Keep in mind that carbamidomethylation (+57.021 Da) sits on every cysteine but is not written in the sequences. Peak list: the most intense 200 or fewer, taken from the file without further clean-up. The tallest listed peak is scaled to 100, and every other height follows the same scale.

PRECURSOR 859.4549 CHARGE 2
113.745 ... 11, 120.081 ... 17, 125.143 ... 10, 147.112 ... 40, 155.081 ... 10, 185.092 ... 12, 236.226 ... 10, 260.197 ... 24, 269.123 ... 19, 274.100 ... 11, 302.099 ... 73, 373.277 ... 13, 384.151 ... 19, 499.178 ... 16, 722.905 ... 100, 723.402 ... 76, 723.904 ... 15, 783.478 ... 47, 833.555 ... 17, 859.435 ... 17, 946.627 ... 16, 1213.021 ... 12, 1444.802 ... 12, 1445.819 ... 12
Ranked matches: {"ASDPGNDDLSLFLLIK": "90%"}
Monoisotopic mass: 1716.8934 Da; Mass error: +1.1 ppm; Intensity explained: 67%; Measured neutral mass: 1716.895 Da; Residues whose order the peaks leave open: A1-D3, P4-D8, S10-L13
Annotation: y1 147.112, y2 260.197, y3 373.277, y7 833.555, y8 946.627, y13 1444.802, y13 2+ 722.905, b3 274.100, int(PG) 155.081, int(PGN) 269.123, int(DPGN) 384.151, int(PGNDD) 499.178, F immonium 120.081, y13 2+ isotope 723.402, y13 2+ 2nd isotope 723.904

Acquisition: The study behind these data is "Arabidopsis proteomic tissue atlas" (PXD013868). Species: Arabidopsis thaliana. The sample: strain: Columbia-0; genotype: wild type. Proteins were digested with trypsin. Spectra were recorded on Q Exactive HF using HCD fragmentation.